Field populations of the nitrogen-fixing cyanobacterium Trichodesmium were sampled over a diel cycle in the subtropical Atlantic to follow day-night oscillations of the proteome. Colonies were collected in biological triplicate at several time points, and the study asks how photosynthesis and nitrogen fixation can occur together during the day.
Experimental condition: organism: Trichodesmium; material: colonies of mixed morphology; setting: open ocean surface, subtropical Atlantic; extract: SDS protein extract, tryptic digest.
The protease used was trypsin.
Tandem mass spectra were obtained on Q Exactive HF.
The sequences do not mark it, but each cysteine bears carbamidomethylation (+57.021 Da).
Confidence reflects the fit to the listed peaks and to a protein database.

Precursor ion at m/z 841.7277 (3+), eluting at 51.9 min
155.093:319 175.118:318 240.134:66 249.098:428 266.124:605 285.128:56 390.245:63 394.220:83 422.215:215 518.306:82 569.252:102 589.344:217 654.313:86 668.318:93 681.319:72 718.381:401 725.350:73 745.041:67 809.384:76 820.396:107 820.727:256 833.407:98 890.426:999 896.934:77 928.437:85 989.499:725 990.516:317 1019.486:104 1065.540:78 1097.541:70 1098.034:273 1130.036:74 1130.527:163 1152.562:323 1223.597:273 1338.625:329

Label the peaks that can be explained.
y1	175.12
y3	390.25
y4	518.31
y5	589.34
y6	718.38
y7	833.41
y8	890.43
y9	989.50
y10	1152.56
y11	1223.60
y12	1338.63
y17++	928.44
b2	266.12
b4	422.22
b5	569.25
b5++	285.13
b6	668.32
b7	725.35
b2-NH3	249.10
a4	394.22
precursor-CH4SO+++	820.40
precursor-CH4SO+++ isotope	820.73

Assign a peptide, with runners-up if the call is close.
- HQGVM(ox)VGM(ox)GQKDAYVGDEAQSKR 0.99

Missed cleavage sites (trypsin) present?
Count: 2. Location: after K11 and K22.

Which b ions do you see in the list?
b2, b4, b5, b6 and b7.

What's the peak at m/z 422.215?
Identity of m/z 422.215: b4 - the first 4 residues (HQGV), charge 1+.